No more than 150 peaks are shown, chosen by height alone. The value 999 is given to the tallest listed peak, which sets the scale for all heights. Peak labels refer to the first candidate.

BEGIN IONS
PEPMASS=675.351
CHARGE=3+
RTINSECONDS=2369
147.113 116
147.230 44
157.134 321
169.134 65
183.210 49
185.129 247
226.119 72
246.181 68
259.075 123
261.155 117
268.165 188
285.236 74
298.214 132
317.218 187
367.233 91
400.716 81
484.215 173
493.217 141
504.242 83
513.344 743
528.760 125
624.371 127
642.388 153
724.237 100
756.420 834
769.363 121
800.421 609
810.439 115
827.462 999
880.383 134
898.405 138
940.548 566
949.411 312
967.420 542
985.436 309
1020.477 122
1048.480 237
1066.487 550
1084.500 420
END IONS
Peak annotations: y1 at 147.11, int(LA-CO) at 157.13, int(LA) at 185.13, y2 at 246.18, b2-H2O at 259.08, int(PVA) at 268.17, y3 at 317.22, int(PVAV) at 367.23, b8-H2O²⁺ at 484.22, b8²⁺ at 493.22, y5 at 513.34, y6-H2O at 624.37, y6 at 642.39, y7 at 756.42, b6 at 769.36, y8-NH3 at 810.44, y8 at 827.46, b7-H2O at 880.38, b7 at 898.41, y9 at 940.55, b8-H2O at 967.42, b8 at 985.44, b9-H2O at 1066.49, b9 at 1084.50
Top candidate: EM(ox)LEHLESVLANEPVAVK (0.99)
PTMs: oxidation on M2
Formula: C88H146N22O30S
Monoisotopic mass: 2023.0296 Da
Matched intensity: 77%
Bonds covered: 11 of 17
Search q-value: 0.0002
Order not shown by the fragments: E1-L6, P14-V15

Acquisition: The sample comes from Arabidopsis thaliana. GSrhino tag affinity purification on IgG magnetic beads from total protein extracts (some with DSP cross-linking or digitonin, or TAP), on-bead or in-solution Trypsin/Lys-C digestion, label-free LC-MS/MS on LTQ Orbitrap Velos or Q Exactive. Protease for the digest: trypsin.